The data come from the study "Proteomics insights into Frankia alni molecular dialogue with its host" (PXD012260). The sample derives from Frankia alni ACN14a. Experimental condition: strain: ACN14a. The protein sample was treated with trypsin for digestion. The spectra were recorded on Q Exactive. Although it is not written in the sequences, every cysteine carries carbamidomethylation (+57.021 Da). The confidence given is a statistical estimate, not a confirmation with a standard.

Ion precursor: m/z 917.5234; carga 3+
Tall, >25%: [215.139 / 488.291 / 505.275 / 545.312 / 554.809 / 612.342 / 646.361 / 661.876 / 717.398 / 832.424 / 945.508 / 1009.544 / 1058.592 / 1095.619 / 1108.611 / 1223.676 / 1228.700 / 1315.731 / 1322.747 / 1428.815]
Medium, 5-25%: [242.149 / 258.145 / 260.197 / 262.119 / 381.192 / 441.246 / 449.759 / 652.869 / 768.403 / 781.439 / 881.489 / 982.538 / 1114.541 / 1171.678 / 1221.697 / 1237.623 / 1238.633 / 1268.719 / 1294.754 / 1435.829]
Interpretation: TLPSRPTTQLQVLSGLLLDATGPMLK (almost certain, 98%)
Mods: none
Formula: C122H212N32O37S
Species: Frankia alni
Identified fragments: y(9) (945.508) | y(8) (832.424) | y(10) (1058.592) | y(13) (1315.731) | y(5) (545.312) | y(12) (1228.700) | b(12)^2+ (661.876) | y(7) (717.398) | y(4) (488.291) | y(6) (646.361) | b(11) (1223.676) | b(11)^2+ (612.342) | b(2) (215.139) | b(10) (1095.619) | b(12) (1322.747) | y(14) (1428.815) | b(9) (982.538) | y(11) (1171.678) | y(24)^2+ (1268.719) | b(15)-H2O^2+ (781.439) | y(2) (260.197) | b(12)-H2O^2+ (652.869) | b(13) (1435.829) | a(12) (1294.754) | int LSG (258.145) | int QL (242.149)